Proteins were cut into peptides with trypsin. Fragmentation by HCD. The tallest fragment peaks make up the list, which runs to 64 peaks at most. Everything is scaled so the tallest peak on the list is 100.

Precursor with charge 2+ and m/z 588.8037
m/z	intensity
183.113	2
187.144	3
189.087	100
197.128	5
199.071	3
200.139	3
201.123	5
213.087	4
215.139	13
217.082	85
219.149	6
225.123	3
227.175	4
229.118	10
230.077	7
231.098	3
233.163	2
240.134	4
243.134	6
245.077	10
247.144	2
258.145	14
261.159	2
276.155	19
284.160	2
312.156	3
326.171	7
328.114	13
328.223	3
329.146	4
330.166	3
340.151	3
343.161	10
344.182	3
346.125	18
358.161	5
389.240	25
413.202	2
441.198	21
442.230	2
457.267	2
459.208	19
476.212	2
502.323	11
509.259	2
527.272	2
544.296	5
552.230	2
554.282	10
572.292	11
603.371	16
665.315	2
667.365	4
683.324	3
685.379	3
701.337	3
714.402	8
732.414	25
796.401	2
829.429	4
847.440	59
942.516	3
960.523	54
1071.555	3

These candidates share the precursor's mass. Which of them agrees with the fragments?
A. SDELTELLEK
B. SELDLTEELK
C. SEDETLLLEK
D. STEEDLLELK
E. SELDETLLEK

Answer: E
The matched b and y ions number 4 for A, 6 for B, 5 for C, 3 for D and 9 for E.

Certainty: 99%
Peak identities: 276.155 is y2+; 389.240 is y3+; 502.323 is y4+; 603.371 is y5+; 732.414 is y6+; 847.440 is y7+; 960.523 is y8+; 217.082 is b2+; 330.166 is b3+; 258.145 is y2-H2O+; 714.402 is y6-H2O+; 829.429 is y7-H2O+; 942.516 is y8-H2O+; 1071.555 is y9-H2O+; 199.071 is b2-H2O+; 312.156 is b3-H2O+; 189.087 is a2+; 187.144 is int TL-CO; 197.128 is int TL-H2O; 201.123 is int LD-CO; 213.087 is int ET-H2O; 215.139 is int TL; 225.123 is int EL-H2O; 227.175 is int LL; 229.118 is int LD; 231.098 is int ET; 243.134 is int EL; 245.077 is int DE; 326.171 is int ETL-H2O; 328.114 is int DET-H2O; 328.223 is int TLL; 340.151 is int ELD-H2O; 344.182 is int ETL; 346.125 is int DET; 358.161 is int ELD; 457.267 is int ETLL; 459.208 is int LDET